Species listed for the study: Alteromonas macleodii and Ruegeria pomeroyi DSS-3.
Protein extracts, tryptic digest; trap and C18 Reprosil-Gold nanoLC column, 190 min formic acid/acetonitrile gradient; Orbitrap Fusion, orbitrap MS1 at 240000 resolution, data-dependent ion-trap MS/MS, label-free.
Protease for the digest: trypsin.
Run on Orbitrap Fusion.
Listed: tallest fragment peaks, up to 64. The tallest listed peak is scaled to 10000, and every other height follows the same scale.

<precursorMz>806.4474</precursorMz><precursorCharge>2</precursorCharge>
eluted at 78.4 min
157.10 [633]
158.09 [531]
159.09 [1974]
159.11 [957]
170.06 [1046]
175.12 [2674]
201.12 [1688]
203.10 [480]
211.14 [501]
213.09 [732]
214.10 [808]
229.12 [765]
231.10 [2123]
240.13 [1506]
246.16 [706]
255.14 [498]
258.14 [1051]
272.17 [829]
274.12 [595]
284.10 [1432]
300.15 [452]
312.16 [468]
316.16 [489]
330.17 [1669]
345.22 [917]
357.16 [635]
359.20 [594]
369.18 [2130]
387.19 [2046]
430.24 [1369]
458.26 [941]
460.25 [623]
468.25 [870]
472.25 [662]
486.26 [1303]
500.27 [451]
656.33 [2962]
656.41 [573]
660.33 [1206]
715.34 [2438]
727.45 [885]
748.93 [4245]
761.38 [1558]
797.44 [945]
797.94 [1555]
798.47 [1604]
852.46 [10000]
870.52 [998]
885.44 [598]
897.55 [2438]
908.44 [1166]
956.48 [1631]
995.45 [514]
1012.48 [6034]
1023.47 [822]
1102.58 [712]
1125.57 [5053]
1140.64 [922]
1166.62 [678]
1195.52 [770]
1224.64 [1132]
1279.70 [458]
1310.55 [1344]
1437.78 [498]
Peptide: DISRQDVAAPLLSAR
Certainty: 0.99
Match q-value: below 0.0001 | Protein match: DUF306 domain-containing protein (SPO2951, Q5LP97) | Organism: Ruegeria pomeroyi
Ion assignments:
157.10 [633] none
158.09 [531] y1-NH3
159.09 [1974] none
159.11 [957] none
170.06 [1046] none
175.12 [2674] y1
201.12 [1688] a2
203.10 [480] none
211.14 [501] none
213.09 [732] none
214.10 [808] none
229.12 [765] b2
231.10 [2123] none
240.13 [1506] internal AAP
246.16 [706] y2
255.14 [498] none
258.14 [1051] none
272.17 [829] none
274.12 [595] none
284.10 [1432] none
300.15 [452] none
312.16 [468] none
316.16 [489] y3-NH3
330.17 [1669] none
345.22 [917] none
357.16 [635] none
359.20 [594] none
369.18 [2130] none
387.19 [2046] none
430.24 [1369] none
458.26 [941] none
460.25 [623] none
468.25 [870] none
472.25 [662] b4
486.26 [1303] none
500.27 [451] none
656.33 [2962] none
656.41 [573] y6
660.33 [1206] none
715.34 [2438] b6
727.45 [885] y7
748.93 [4245] y14^2+
761.38 [1558] none
797.44 [945] prec-H2O^2+
797.94 [1555] prec-NH3^2+
798.47 [1604] none
852.46 [10000] none
870.52 [998] none
885.44 [598] b8
897.55 [2438] y9
908.44 [1166] none
956.48 [1631] b9
995.45 [514] none
1012.48 [6034] none
1023.47 [822] none
1102.58 [712] none
1125.57 [5053] none
1140.64 [922] y11
1166.62 [678] b11
1195.52 [770] none
1224.64 [1132] none
1279.70 [458] b12
1310.55 [1344] none
1437.78 [498] b14